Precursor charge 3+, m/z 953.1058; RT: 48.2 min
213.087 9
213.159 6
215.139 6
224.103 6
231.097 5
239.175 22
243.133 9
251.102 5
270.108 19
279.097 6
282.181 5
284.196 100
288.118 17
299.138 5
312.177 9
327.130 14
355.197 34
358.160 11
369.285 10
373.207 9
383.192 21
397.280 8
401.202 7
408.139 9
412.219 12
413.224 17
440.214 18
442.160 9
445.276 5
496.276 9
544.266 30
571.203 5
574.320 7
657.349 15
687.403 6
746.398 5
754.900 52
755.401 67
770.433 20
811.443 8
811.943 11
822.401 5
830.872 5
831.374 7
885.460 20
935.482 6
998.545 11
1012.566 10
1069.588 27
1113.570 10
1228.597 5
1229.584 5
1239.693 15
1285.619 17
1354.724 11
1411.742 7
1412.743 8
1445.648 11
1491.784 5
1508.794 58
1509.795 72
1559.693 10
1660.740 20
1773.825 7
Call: ETGILEDYYITNC[Carbamidomethyl]GDDIDLIMTHR, 0.99
Modified residues: carbamidomethylation on C13
Elemental formula: C122H189N31O44S2
Share of listed intensity explained: 34%
Bonds covered: 17 of 23
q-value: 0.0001
Protein match: Fructose-1,6-bisphosphate aldolase/phosphatase (fbp, A0A7J4MVX9)
Location: 38-61
Protein's organism: Methanothermobacter thermautotrophicus
Order not shown by the fragments: E1-T2, L5-Y9, H23-R24
Annotation: 544.27 y4, 383.19 b4-H2O, 1660.74 y14, 770.43 y6, 885.46 y7, 270.11 b3-H2O, 413.22 y3, 1285.62 y11, 288.12 b3, 657.35 y5, 358.16 internal LED, 998.55 y8, 1445.65 y12, 1559.69 y13, 1113.57 y9, 312.18 y2, 408.14 internal EDY, 496.28 b5-H2O, 213.09 b2-H2O, 442.16 internal DYY, 373.21 a4, 401.20 b4, 1773.83 y15, 831.37 y14++ M+1, 571.20 internal EDYY, 830.87 y14++, 231.10 b2, 1228.60 y10
Likely also present: IAVLPGDGIGPEVIEQAVK (2+, m/z 953.04): 284.20 b3, 397.28 b4, 445.28 y4, 574.32 y5, 687.40 y6, 1012.57 y9, 1069.59 y10, 1239.69 y12, 1354.72 y13, 1411.74 y14, 1508.79 y15

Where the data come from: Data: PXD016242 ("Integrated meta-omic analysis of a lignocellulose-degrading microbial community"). Recorded for this sample: organism: SEM1b microbial consortium (Ruminiclostridium thermocellum, Coprothermobacter proteolyticus, Methanothermobacter thermautotrophicus and others); material: cells from culture; medium: spruce cellulose medium; time: 13 h. The digest was prepared with trypsin. Tandem mass spectra were obtained on Q Exactive by means of HCD fragmentation.